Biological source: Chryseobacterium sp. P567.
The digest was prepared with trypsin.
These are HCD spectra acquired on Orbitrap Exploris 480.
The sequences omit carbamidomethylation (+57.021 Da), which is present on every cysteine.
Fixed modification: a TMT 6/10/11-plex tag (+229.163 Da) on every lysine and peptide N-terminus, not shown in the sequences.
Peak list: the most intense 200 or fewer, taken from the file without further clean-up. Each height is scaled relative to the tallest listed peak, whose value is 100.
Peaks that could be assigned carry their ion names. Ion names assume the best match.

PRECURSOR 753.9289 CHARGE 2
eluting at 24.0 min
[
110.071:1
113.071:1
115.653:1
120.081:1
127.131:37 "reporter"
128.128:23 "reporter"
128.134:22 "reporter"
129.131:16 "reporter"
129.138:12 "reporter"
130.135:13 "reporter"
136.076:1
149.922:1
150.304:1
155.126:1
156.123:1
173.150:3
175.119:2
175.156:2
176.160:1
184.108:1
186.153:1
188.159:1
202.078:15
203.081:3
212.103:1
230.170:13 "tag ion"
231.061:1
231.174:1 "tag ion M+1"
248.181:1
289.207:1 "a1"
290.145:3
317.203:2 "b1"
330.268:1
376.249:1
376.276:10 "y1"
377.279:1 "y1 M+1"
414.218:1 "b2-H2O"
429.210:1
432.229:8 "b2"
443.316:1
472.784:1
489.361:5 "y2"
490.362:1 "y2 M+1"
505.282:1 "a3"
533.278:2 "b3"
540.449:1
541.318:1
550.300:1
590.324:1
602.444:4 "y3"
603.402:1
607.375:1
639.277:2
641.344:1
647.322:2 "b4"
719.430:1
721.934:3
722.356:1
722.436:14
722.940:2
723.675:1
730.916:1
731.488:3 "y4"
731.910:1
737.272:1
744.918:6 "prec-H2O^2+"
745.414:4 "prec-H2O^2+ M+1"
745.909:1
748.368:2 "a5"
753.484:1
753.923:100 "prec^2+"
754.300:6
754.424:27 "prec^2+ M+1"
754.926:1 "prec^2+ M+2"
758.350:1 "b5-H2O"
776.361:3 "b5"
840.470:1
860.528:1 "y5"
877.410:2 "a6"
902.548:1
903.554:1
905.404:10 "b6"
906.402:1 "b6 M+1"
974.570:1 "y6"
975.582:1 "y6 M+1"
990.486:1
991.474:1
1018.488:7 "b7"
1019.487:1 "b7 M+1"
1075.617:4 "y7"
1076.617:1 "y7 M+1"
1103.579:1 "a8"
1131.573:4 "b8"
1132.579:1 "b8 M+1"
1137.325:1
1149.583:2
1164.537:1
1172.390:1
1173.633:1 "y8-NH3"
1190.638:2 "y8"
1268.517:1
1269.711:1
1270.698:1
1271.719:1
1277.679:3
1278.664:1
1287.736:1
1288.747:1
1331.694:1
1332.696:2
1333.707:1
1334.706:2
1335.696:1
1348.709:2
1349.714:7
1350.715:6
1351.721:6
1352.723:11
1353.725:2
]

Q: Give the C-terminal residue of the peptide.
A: Residue: lysine (K).

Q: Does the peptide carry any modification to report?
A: No, there is none to report.

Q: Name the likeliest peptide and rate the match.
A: SDTNEEILK, 90%

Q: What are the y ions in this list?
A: y1, y2, y3, y4, y5, y6, y7 and y8.

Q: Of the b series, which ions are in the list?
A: b1, b2, b3, b4, b5, b6, b7 and b8.